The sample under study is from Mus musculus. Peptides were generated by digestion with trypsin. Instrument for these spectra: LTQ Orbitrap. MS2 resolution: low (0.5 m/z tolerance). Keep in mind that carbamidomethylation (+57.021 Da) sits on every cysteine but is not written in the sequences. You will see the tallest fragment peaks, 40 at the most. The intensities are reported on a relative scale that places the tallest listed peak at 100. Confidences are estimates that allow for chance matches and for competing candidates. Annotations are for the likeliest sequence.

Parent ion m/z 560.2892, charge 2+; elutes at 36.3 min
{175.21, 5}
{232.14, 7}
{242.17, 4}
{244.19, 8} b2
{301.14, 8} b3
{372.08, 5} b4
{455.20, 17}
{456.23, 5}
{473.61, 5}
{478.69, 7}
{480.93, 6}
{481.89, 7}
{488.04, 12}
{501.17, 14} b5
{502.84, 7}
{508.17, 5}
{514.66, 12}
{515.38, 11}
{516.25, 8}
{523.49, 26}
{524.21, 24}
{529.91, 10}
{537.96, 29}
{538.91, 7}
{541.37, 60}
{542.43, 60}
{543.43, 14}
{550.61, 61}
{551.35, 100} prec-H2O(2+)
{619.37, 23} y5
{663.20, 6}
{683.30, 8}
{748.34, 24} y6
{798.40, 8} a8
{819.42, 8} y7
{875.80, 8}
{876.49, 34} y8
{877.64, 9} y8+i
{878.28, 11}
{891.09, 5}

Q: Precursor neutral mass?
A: Applying (m/z − 1.00728) × 2 yields 1118.564 Da.

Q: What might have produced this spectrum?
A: NEGAEPDLIR[+6.0201] - very strong, 99%

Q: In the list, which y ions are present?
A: y5, y6, y7 and y8.

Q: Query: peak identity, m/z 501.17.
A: The ion observed at m/z 501.17 is b5. It represents the first 5 residues (NEGAE), charge 1+.

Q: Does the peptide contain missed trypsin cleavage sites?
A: No site was missed.